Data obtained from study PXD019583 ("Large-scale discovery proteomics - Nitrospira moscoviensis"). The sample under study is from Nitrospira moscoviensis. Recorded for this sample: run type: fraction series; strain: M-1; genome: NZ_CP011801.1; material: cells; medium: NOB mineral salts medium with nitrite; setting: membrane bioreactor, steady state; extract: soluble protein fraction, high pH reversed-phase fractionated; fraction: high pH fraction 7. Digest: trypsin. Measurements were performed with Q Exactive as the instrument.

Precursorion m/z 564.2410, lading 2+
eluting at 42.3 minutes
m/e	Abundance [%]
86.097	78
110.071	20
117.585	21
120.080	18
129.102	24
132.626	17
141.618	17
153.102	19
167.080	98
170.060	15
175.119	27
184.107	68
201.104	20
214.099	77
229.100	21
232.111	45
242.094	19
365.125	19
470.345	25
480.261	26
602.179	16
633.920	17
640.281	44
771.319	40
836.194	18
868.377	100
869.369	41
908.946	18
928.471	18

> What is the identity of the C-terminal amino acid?
Arginine, written R.

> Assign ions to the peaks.
120.080 immonium F, 175.119 y1+, 232.111 a2+, 242.094 b2-H2O+, 365.125 C(+57.02)GF internal, 480.261 y4+, 640.281 y5+, 771.319 y6+, 868.377 y7+

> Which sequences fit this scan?
* QMPMC(+57.02)GFTR: 99%

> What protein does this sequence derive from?
Glutaredoxin (grxD, A0A0K2GHQ0), residues 27 to 35.

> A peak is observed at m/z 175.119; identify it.
At m/z 175.119: y1+, corresponding to the last residue (R), charge 1+.